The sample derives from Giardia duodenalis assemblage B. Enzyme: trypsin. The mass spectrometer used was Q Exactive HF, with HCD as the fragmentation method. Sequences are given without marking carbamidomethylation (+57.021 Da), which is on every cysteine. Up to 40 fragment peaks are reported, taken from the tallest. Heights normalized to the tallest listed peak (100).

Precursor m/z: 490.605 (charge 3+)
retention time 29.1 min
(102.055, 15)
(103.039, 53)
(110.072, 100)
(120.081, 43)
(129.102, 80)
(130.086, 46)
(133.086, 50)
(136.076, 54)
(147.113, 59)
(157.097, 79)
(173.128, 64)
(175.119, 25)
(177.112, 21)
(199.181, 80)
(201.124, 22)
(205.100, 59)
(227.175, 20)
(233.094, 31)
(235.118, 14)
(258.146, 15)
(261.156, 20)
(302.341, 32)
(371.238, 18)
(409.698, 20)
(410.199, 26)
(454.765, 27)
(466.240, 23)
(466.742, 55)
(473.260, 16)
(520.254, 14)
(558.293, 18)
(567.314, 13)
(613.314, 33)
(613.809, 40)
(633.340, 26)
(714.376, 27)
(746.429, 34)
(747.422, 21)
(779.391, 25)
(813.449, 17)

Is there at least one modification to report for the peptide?
Negative.

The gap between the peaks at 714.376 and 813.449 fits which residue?
The gap equals 99.073 and corresponds to valine (V), which has a residue mass of 99.068.

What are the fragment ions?
147.113 y1 | 567.314 y4 | 714.376 y5 | 813.449 y6 | 558.293 y10++ | 227.175 b2 | 129.102 y1-H2O | 130.086 y1-NH3 | 258.146 y2-H2O | 613.314 y11-H2O++ | 613.809 y11-NH3++ | 199.181 a2 | 102.055 Imm-E | 120.081 Imm-F | 136.076 Imm-Y

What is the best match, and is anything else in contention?
- LLQSSGAVFKYEK - firm, 99%

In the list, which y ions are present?
y1, y4, y5, y6 and y10.